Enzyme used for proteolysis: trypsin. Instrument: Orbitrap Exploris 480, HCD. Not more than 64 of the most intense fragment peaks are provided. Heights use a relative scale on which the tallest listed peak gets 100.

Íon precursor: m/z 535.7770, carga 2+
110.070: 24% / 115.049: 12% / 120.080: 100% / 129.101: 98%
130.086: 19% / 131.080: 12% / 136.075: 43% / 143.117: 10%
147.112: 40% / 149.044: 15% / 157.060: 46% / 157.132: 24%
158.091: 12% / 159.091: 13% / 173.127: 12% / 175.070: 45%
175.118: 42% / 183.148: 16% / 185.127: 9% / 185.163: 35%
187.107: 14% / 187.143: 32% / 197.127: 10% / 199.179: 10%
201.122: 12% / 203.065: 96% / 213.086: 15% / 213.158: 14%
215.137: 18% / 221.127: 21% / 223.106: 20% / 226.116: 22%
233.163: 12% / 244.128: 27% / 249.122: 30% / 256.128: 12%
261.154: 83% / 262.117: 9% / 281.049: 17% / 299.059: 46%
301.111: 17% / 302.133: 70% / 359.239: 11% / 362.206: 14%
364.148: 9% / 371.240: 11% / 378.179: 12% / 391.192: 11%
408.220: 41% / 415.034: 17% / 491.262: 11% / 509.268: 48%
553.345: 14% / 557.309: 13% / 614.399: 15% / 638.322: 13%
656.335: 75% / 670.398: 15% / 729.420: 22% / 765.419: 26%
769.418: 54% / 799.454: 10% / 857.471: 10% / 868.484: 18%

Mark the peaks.
  147.112 y1+ +K
  261.154 y2+ +N
  408.220 y3+ +F
  509.268 y4+ +T
  656.335 y5+ +F
  769.418 y6+ +L
  868.484 y7+ +V
  203.065 b2+ +SD
  302.133 b3+ +V
  129.101 y1-H2O+
  130.086 y1-NH3+
  244.128 y2-NH3+
  391.192 y3-NH3+
  491.262 y4-H2O+
  638.322 y5-H2O+
  175.070 a2+
  185.163 int VL-CO
  213.158 int VL
  221.127 int FT-CO
  249.122 int FT
  262.117 int FN
  362.206 int LFT
  120.080 imm. F

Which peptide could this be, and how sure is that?
SDVLFTFNK - 99%